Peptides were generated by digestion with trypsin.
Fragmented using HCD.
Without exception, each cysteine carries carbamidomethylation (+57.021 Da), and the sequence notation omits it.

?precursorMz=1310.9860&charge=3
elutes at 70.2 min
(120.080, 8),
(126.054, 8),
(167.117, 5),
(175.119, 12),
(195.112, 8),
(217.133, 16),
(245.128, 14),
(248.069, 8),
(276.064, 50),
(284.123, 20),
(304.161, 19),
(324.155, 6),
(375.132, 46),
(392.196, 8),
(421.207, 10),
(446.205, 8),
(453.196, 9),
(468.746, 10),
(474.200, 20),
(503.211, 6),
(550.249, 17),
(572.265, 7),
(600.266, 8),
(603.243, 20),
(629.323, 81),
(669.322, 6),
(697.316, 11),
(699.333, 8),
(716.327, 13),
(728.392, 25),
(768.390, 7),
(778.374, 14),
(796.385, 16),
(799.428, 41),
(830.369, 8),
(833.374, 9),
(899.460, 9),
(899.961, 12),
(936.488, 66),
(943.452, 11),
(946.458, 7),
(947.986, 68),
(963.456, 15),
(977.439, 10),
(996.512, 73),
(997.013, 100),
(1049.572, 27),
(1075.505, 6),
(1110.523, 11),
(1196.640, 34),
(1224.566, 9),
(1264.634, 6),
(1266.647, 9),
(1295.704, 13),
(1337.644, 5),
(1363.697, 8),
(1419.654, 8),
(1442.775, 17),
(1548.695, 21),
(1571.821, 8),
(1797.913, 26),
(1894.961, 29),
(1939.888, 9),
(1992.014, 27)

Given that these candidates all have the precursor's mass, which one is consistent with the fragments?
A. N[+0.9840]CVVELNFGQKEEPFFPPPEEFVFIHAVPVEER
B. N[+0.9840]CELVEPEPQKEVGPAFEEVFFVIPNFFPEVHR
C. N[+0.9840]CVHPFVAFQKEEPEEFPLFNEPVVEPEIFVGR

A. b and y ion matches: 28 for A, 3 for B and 3 for C.

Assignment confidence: 0.90
Annotated peaks: 175.12 y1, 304.16 y2, 629.32 y5, 728.39 y6, 799.43 y7, 936.49 y8, 468.75 y8++, 1049.57 y9, 1196.64 y10, 1295.70 y11, 1442.78 y12, 1571.82 y13, 1797.91 y15, 899.46 y15++, 1894.96 y16, 947.99 y16++, 1992.01 y17, 996.51 y17++, 276.06 b2, 375.13 b3, 474.20 b4, 603.24 b5, 716.33 b6, 830.37 b7, 977.44 b8, 1419.65 b12, 1548.70 b13, 1939.89 b16, 248.07 a2, 446.21 a4, 167.12 int(PP-CO), 195.11 int(PP), 217.13 int(PF-CO), 245.13 int(PF), 324.16 int(PPE), 392.20 int(PFF), 421.21 int(PPPE), 453.20 int(PPEE), 503.21 int(EEPF), 550.25 int(PPPEE), 600.27 int(PPEEF), 697.32 int(PPPEEF), 699.33 int(PPEEFV), 120.08 imm. F, 899.96 y15++ 13C, 997.01 y17++ 13C